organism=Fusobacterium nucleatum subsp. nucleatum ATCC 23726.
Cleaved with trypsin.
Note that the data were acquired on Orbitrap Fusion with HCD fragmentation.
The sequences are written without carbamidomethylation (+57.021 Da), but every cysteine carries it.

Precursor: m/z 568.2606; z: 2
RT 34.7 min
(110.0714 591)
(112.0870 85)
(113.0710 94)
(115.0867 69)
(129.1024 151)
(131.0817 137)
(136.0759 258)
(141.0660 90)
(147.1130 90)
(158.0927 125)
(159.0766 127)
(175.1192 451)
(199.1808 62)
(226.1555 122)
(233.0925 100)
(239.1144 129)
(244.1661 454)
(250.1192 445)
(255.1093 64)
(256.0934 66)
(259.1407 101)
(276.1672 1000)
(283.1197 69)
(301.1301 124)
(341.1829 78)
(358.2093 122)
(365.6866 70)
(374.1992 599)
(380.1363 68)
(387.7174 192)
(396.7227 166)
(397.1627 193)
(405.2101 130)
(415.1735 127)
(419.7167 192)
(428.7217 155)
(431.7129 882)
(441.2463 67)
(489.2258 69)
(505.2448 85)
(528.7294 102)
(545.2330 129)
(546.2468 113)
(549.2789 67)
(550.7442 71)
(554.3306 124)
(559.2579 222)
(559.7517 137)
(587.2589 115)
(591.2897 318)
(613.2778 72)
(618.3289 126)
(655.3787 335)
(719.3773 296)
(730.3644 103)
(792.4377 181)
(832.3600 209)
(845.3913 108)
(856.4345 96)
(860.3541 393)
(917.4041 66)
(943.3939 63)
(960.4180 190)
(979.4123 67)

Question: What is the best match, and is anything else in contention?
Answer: GTDDRWETR
Certainty: high

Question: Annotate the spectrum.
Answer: [(175.1192, "y(1)"), (276.1672, "y(2)"), (405.2101, "y(3)"), (591.2897, "y(4)"), (374.1992, "y(5)++"), (431.7129, "y(6)++"), (489.2258, "y(7)++"), (159.0766, "b(2)"), (545.2330, "b(5)"), (860.3541, "b(7)"), (158.0927, "y(1)-NH3"), (259.1407, "y(2)-NH3"), (730.3644, "y(5)-NH3"), (365.6866, "y(5)-NH3++"), (845.3913, "y(6)-NH3"), (960.4180, "y(7)-NH3"), (141.0660, "b(2)-H2O"), (256.0934, "b(3)-H2O"), (943.3939, "b(8)-H2O"), (131.0817, "a(2)"), (832.3600, "a(7)"), (559.2579, "precursor-H2O++"), (559.7517, "precursor-NH3++"), (587.2589, "int. DRWE"), (112.0870, "imm(R-NH3)")]
Probable co-eluting peptide: NYHTLM(ox)NPK/2 at m/z 567.27, with y(1) 147.1130, y(2) 244.1661, y(3) 358.2093, b(3) 415.1735, y(4) 505.2448, y(5) 618.3289, y(6) 719.3773, y(7) 856.4345